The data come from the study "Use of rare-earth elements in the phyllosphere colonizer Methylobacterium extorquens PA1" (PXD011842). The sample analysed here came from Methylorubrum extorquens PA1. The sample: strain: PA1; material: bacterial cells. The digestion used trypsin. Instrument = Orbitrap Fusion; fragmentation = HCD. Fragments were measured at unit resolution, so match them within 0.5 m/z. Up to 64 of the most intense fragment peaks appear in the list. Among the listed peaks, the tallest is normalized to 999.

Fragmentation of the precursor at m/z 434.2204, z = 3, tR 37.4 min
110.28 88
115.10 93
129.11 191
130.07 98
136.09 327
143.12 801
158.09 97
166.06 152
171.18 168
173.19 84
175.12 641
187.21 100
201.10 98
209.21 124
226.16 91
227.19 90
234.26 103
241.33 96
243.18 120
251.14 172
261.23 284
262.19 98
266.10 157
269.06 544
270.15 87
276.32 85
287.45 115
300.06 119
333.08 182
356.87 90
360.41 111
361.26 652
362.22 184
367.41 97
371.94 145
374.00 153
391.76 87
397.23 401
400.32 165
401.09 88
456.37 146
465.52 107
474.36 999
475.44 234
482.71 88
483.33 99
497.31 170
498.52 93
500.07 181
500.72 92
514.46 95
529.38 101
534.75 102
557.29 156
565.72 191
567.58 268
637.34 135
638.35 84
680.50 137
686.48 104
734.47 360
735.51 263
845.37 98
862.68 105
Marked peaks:
- y1 +R, 175.12
- y3 +GE, 361.26
- y4 +L, 474.36
- y5 +Y, 637.34
- y6 +P, 734.47
- b2 +GL, 171.18
- y4-H2O, 456.37
- a2, 143.12
- immonium H, 110.28
- immonium Y, 136.09
- y3 isotope, 362.22
- y4 isotope, 475.44
ID: GLMHQPYLGER
Certainty: 99%
Lower-ranked matches: none in contention
PTMs: none | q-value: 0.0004 | Observed mass: 1299.639 Da | Order taken from the database: G1-L2, M3-Q5, G9-E10